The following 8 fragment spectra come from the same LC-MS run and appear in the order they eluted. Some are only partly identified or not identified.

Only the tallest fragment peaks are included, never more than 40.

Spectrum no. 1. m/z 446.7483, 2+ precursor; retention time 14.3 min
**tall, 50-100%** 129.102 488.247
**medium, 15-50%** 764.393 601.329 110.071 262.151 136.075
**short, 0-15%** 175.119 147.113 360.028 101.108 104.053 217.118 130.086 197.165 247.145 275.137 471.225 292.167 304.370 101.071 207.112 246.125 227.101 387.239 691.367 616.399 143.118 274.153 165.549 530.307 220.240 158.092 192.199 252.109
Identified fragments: a1 at 101.108 | imm. Y at 136.075 | y1-NH3 at 158.092 | y1 at 175.119 | internal PE at 227.101 | y2 at 262.151 | b2-H2O at 274.153 | b2-NH3 at 275.137 | b2 at 292.167 | b3-H2O at 387.239 | y4-NH3 at 471.225 | y4 at 488.247 | y5 at 601.329 | y6 at 764.393
Likeliest peptide: KYLPESR - 0.95
Monoisotopic mass: 891.4814 Da
Precursor mass error: +0.7 ppm

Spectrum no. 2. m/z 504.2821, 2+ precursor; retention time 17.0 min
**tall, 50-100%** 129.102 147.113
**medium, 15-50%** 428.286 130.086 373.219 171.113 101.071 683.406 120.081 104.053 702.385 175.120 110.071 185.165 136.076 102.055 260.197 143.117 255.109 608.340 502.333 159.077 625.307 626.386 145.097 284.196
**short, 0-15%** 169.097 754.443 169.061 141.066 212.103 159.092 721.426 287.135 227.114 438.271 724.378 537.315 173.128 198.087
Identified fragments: imm. H at 110.071 | a2 at 143.117 | b2 at 171.113 | y1 at 175.120 | b3 at 284.196 | y3 at 373.219 | y5 at 625.307 | y6 at 724.378
Likeliest peptide: AVLVHDPTR - 0.55 / another sequence or form - 0.45

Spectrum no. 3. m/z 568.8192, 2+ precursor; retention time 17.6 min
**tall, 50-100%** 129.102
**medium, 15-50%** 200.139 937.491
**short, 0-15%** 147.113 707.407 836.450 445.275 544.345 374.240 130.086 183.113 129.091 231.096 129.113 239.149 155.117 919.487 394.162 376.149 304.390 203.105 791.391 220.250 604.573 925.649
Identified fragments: none
Likeliest peptide: unknown

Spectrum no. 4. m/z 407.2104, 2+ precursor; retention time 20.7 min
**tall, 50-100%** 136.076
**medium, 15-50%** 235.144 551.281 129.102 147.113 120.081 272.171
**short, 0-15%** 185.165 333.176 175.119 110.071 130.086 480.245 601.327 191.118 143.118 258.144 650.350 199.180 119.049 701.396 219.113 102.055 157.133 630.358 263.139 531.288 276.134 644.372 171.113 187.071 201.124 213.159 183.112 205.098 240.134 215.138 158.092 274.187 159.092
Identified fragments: imm. E at 102.055 | imm. F at 120.081 | y1-H2O at 129.102 | y1-NH3 at 130.086 | imm. Y at 136.076 | internal VA-CO at 143.118 | y1 at 147.113 | internal VA at 171.113 | internal GE at 187.071 | internal AF-CO at 191.118 | internal FG at 205.098 | internal AF at 219.113 | a2 at 235.144 | y2-H2O at 258.144 | b2 at 263.139 | internal AFG at 276.134 | y3 at 333.176 | y4 at 480.245 | y5 at 551.281 | y6 at 650.350
Likeliest peptide: YVAFGEK - 0.90
Monoisotopic mass: 812.4069 Da
Precursor mass error: -0.7 ppm

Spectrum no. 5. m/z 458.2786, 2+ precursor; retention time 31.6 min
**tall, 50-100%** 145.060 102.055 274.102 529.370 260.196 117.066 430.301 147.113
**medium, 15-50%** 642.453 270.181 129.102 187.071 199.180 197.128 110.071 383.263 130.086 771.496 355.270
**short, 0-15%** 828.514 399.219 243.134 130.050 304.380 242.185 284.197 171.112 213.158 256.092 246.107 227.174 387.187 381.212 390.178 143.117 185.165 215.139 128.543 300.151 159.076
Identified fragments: imm. E at 102.055 | a2 at 117.066 | y1-H2O at 129.102 | y1-NH3 at 130.086 | internal GI-CO at 143.117 | b2 at 145.060 | y1 at 147.113 | internal GE-CO at 159.076 | internal GI at 171.112 | internal IV-CO at 185.165 | internal GE at 187.071 | internal IL-CO at 199.180 | internal IV at 213.158 | internal EI-CO at 215.139 | internal IL at 227.174 | y2-H2O at 242.185 | internal EI at 243.134 | a3 at 246.107 | b3-H2O at 256.092 | y2 at 260.196 | internal IVG at 270.181 | b3 at 274.102 | internal GIL at 284.197 | y3-H2O at 355.270 | internal IVGI at 383.263 | b4 at 387.187 | y4 at 430.301 | y5 at 529.370 | y6 at 642.453 | y7 at 771.496 | y8 at 828.514
Likeliest peptide: SGEIVGILK - 0.98
Monoisotopic mass: 914.5437 Da
Precursor mass error: -1.1 ppm

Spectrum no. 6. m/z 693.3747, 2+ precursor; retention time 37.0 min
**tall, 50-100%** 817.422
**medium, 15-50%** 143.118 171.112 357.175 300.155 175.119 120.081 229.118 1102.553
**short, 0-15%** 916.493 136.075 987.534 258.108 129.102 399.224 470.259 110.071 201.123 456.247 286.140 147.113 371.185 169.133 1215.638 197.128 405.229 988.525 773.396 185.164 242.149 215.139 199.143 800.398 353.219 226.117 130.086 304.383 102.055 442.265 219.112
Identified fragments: none
Likeliest peptide: none found

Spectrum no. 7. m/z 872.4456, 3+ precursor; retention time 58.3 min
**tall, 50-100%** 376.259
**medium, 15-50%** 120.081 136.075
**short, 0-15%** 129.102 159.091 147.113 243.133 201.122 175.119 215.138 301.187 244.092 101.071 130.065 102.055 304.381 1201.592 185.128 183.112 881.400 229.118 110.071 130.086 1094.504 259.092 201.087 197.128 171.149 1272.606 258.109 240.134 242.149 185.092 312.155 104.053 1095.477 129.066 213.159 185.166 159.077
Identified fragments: none
Likeliest peptide: no confident match

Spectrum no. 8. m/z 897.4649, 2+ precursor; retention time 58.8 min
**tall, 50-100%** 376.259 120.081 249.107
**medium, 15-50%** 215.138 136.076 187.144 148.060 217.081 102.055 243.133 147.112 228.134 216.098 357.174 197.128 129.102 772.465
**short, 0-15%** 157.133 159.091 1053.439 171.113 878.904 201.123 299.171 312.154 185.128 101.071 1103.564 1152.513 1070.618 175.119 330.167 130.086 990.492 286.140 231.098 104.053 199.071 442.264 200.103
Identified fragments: imm. Q at 101.071 | imm. E at 102.055 | imm. F at 120.081 | y1 at 148.060 | a2 at 157.133 | b2 at 185.128 | y2-H2O at 231.098 | y2 at 249.107 | internal DGI at 286.140 | internal GIQ at 299.171 | internal LSE-H2O at 312.154 | internal LSE at 330.167 | b4 at 357.174 | b10 at 990.492 | b11 at 1103.564
Likeliest peptide: IADGIQASSFLLSELTE - 0.85 / another sequence or form - 0.15
Monoisotopic mass: 1792.9095 Da
Precursor mass error: +3.2 ppm

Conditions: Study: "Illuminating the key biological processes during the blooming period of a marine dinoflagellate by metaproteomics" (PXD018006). Sample from Prorocentrum donghaiense. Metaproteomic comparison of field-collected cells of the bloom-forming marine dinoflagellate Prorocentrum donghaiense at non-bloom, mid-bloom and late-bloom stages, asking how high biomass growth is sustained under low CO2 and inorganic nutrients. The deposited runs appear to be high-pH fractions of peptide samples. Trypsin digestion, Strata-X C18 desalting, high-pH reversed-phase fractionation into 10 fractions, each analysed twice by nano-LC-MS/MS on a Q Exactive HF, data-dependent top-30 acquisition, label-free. Sample conditions: material: cells (field phytoplankton); setting: coastal sea, dinoflagellate bloom area; extract: tryptic peptides, high-pH reversed-phase fraction. The proteins underwent trypsin digestion. How were the spectra acquired? On Q Exactive HF, using HCD.